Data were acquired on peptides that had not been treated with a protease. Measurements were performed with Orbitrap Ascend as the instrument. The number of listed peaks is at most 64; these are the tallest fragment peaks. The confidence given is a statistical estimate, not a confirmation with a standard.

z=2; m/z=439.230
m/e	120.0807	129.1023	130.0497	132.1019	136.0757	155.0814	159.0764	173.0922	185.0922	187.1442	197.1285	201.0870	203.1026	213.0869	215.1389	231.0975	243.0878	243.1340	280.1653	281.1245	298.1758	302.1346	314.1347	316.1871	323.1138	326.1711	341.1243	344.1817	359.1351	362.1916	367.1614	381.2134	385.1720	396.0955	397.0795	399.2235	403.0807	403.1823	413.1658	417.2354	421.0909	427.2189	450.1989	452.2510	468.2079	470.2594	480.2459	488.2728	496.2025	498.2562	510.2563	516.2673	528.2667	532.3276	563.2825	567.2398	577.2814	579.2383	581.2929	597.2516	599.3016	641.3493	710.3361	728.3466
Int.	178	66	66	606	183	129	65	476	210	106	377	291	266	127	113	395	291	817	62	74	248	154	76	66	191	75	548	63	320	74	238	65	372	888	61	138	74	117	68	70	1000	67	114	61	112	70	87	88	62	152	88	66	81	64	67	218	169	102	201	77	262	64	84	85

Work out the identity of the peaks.
132.10 is y1, 362.19 is y3, 201.09 is b2, 302.13 is b3, 403.18 is b4, 516.27 is b5, 243.13 is y2-18, 344.18 is y3-18, 385.17 is b4-18, 498.26 is b5-18, 599.30 is b6-18, 728.35 is b7-18, 173.09 is a2, 488.27 is a5, 298.18 is internal-TTL-18, 316.19 is internal-TTL, 417.24 is internal-TTLT

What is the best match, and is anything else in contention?
AETTLTEL [very high, 98%]

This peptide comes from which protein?
Keratin, type I cytoskeletal 18 (KRT18, P05783), residues 292 to 299.

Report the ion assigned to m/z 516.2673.
The peak at m/z 516.2673 is the ion b5, which here means the first 5 residues (AETTL), charge 1+.

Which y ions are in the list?
y1 and y3.